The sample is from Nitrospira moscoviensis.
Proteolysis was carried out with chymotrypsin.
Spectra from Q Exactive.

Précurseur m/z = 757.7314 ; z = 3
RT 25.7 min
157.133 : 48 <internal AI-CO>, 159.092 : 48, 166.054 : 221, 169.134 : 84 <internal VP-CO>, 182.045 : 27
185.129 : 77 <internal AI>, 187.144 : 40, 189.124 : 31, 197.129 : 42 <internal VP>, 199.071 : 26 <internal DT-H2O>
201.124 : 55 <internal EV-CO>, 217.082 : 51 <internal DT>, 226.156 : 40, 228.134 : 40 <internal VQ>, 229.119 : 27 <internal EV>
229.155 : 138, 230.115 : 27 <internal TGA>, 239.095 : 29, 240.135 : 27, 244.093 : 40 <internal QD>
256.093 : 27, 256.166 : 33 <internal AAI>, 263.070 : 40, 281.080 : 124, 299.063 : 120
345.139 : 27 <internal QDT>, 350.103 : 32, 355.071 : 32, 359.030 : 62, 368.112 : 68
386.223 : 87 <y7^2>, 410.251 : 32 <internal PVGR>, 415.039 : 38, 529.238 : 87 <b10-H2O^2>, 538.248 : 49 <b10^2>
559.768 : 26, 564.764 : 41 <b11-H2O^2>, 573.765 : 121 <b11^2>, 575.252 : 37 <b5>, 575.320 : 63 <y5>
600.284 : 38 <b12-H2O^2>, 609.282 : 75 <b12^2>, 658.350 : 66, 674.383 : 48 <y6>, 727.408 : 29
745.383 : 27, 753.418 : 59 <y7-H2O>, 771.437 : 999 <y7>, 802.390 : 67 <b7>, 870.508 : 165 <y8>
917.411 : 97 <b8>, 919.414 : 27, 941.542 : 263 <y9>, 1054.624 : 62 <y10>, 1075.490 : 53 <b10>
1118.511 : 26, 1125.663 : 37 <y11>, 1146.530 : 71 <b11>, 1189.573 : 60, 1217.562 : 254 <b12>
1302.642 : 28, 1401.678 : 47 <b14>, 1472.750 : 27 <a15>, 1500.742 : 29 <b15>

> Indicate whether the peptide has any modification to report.
No, none to report.

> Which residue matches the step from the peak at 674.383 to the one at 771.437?
The gap amounts to 97.054; the matching residue is proline (P) at residue mass 97.053.

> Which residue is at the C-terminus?
Leucine or isoleucine, i.e. L/I.

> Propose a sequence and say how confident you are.
TRGMEVQDTGAAIAVPVGRETL [99%]

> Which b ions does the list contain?
b5, b7, b8, b10, b11, b12, b14 and b15.

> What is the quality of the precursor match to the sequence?
Theory gives m/z 757.7302; the error is then +1.5 ppm.

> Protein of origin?
ATP synthase subunit beta (atpD, A0A0K2G7Z8), residues 72 to 93.

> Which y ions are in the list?
y5, y6, y7, y8, y9, y10 and y11.